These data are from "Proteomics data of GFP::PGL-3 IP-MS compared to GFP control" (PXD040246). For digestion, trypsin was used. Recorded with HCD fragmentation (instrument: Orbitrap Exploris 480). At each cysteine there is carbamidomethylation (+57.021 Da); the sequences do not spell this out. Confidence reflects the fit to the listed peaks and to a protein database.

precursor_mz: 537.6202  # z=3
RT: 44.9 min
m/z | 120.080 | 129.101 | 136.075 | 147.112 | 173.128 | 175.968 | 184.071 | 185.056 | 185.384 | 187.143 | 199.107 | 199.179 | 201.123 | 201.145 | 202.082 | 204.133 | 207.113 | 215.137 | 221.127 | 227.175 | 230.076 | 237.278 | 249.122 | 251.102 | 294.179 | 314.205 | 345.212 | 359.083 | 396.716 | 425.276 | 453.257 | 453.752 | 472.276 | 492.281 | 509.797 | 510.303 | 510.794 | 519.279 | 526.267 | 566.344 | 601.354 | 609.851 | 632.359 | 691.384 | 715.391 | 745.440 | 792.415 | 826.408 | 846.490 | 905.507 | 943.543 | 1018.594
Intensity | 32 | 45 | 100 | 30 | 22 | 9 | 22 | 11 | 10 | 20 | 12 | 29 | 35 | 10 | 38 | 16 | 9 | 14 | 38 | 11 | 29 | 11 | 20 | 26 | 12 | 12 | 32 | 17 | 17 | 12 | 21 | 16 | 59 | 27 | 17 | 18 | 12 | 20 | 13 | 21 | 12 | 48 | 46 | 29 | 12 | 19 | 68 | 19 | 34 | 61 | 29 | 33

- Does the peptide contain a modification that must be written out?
  No, none.

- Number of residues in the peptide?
  The peptide is 14 residues long.

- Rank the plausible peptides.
  NDYSLLLGKDFPTK - 99%

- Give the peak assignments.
  136.075 [imm(Y)]; 792.415 [y_7]; 905.507 [y_8]; 609.851 [y_11^2]; 129.101 [y_1-18]; 202.082 [a_2]; 201.123 [int SL]; 1018.594 [y_9]; 120.080 [imm(F)]; 345.212 [y_3]; 147.112 [y_1]; 199.179 [int LL-28]; 691.384 [y_12^2]; 230.076 [b_2]; 492.281 [y_4]; 251.102 [int YS]; 173.128 [int SL-28]; 566.344 [y_10^2]; 453.257 [y_8^2]; 510.303 [y_9^2 isotope]; 396.716 [y_7^2]; 509.797 [y_9^2]; 199.107 [int PT]; 314.205 [int SLL]; 227.175 [int LL]